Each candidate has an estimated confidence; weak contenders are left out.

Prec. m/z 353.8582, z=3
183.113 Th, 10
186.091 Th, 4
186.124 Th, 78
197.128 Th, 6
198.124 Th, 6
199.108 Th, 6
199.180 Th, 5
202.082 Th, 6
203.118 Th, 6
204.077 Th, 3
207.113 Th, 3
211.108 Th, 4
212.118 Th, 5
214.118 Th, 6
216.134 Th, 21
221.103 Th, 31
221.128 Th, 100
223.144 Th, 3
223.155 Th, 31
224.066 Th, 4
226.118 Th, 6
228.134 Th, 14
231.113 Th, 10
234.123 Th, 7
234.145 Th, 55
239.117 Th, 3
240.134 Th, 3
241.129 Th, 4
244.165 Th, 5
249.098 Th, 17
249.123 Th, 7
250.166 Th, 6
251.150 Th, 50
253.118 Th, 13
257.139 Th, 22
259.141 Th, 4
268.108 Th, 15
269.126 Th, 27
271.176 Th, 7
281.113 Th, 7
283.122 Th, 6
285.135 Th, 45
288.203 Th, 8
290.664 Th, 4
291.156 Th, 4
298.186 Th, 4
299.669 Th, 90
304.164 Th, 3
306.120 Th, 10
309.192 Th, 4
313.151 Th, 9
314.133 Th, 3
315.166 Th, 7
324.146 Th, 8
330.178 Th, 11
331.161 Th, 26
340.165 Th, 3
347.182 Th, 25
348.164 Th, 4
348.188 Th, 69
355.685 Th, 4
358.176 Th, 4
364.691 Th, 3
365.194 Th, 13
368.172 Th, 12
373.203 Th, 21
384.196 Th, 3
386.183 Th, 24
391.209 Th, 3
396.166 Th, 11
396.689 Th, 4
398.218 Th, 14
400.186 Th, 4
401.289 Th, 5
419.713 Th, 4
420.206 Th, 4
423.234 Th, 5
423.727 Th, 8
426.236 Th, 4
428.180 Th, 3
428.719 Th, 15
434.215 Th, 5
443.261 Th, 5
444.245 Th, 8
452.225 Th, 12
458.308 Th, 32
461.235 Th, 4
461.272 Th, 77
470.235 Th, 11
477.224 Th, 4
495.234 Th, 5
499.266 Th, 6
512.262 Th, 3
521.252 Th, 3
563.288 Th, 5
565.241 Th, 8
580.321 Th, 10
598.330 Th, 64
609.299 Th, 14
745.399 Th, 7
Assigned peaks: int TF-CO 221.128, y(5) 2+ 299.669, a(2) 186.124, y(4) 461.272, y(3) 348.188, y(5) 598.330, y(2) 234.145, int HL 251.150, int FH 285.135, int HL-CO 223.155, y(3)-NH3 331.161, int TFH 386.183, int FH-CO 257.139, y(6) 2+ 373.203, y(2)-H2O 216.134, int LN 228.134, int FHL 398.218, int HLN 365.194, int HLNS 452.225, int TFH-H2O 368.172, y(3)-H2O 330.178, y(5)-H2O 580.321, int TF-H2O 231.113, y(7) 2+ 423.727, y(4)-NH3 444.245, y(6) 745.399, int TF 249.123, b(3) 315.166, int NS 202.082, int TFHL 499.266, b(2) 214.118, y(4)-H2O 443.261, y(5)-NH3 2+ 291.156, y(5)-H2O 2+ 290.664, y(6)-NH3 2+ 364.691, int FHLN 512.262
Rank 1: NVTFHLNSK
How sure: firm
Other candidates: n/a
Modified residues: none
Molecular formula: C47H74N14O14
Calculated mass: 1058.5509 Da
Matched intensity: 67%
Cleavages seen: 6 of 8
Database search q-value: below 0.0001
Organism: Chlorobaculum tepidum
Order not shown by the fragments: N1-V2, S8-K9

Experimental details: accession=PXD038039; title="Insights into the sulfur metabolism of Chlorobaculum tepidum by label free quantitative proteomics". Taxon: Chlorobaculum tepidum TLS. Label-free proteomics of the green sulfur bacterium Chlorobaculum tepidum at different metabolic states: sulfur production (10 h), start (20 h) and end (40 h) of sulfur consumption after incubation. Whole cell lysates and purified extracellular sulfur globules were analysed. Experimental condition: material: whole cell lysate; time: 40 hours post incubation. Digestion: trypsin. The technique used to fragment the peptides was HCD.